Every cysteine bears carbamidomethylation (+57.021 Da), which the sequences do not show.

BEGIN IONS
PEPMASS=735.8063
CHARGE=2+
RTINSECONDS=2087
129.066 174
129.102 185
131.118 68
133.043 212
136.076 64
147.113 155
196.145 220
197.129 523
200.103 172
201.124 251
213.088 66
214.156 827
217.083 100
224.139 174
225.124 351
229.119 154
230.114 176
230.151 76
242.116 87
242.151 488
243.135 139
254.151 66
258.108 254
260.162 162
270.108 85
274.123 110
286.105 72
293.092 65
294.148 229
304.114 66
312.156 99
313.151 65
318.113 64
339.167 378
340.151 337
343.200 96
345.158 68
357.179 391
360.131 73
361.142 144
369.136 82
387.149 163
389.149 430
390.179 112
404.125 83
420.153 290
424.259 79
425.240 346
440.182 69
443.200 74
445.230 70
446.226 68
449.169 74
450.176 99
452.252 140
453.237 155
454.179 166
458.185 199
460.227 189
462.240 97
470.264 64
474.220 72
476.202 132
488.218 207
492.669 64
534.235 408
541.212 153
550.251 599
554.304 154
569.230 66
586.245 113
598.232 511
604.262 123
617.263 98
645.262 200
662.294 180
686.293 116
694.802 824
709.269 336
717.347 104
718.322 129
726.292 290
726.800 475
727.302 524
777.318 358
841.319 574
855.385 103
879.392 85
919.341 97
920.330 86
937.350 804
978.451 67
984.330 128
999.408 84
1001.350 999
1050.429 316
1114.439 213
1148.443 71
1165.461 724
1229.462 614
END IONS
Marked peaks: y1 +K 147.113 | y2 +M(ox) 294.148 | y3 +C 454.179 | y4 +S 541.212 | y5 +G 598.232 | y6 +Q 726.292 | y7 +D 841.319 | y8 +C 1001.350 | y9 +I 1114.439 | y10 +D 1229.462 | b2 +QL 242.151 | b3 +D 357.179 | b4 +I 470.264 | y1-H2O 129.102 | y2-CH4SO 230.151 | y3-CH4SO 390.179 | y5-CH4SO 534.235 | y6-CH4SO 662.294 | y6-NH3 709.269 | y7-CH4SO 777.318 | y8-CH4SO 937.350 | y8-NH3 984.330 | y8-NH3^2 492.669 | y9-CH4SO 1050.429 | y10-CH4SO 1165.461 | b2-H2O 224.139 | b2-NH3 225.124 | b3-H2O 339.167 | b3-NH3 340.151 | b4-H2O 452.252 | b4-NH3 453.237 | a2 214.156 | precursor-H2O^2 726.800 | int(LD-CO) 201.124 | int(LD) 229.119 | int(IC) 274.123 | int(DIC) 389.149 | int(CDQ) 404.125 | Imm-C(cam) 133.043 | precursor-H2O^2+i 727.302
Top hit: QLDICDQGSCM(ox)K [almost certain]
Mods: oxidation on M11 | Formula: C56H95N17O23S3 | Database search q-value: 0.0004 | Organism: Danio rerio | Termini: one end was not made by the enzyme

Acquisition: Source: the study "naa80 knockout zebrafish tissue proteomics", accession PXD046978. Source organism: Danio rerio. Recorded for this sample: material: gut; genotype: wild type. Proteins were proteolysed with trypsin. Mass spectrometer Orbitrap Exploris 480, fragmentation HCD.